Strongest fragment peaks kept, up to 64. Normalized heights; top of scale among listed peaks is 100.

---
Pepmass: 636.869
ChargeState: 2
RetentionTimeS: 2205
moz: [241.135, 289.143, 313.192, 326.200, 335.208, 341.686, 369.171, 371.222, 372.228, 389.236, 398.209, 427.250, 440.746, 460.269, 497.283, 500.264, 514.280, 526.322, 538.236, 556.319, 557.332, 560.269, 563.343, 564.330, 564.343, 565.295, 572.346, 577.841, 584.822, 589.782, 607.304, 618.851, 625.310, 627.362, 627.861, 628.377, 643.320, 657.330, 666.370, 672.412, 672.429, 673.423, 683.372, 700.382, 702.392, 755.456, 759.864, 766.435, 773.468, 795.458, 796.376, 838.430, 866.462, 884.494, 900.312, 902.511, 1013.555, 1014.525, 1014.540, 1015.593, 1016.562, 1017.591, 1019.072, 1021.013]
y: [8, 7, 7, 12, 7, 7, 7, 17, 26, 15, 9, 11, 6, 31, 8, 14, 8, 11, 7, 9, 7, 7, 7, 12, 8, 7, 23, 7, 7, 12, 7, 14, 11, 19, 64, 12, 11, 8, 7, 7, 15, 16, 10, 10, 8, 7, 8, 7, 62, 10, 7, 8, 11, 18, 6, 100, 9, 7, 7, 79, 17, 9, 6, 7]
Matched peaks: 389.236 -> y3, 460.269 -> y4, 672.429 -> y6, 773.468 -> y7, 902.511 -> y8, 1015.593 -> y9, 572.346 -> y10^2+, 371.222 -> b3, 500.264 -> b4, 700.382 -> b6, 884.494 -> b8, 1013.555 -> b9, 556.319 -> y5-NH3, 755.456 -> y7-H2O, 563.343 -> y10-H2O^2+, 341.686 -> b6-H2O^2+, 795.458 -> b7-H2O, 627.861 -> p-H2O^2+, 427.250 -> internal-IAEL
What it could be:
1. EKLETVIAELK: 0.99
Elemental formula: C57H101N13O19
Theoretical neutral mass: 1271.7337 Da
Share of listed intensity explained: 55%
Cleavages seen: 9 of 10
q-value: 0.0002
Order not shown by the fragments: L10-K11

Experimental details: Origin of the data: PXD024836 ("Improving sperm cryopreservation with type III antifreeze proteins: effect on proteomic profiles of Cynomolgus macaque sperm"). Recorded for this sample: organism: Macaca fascicularis; material: sperm. The enzyme used for digestion was trypsin. Which instrument? timsTOF Pro.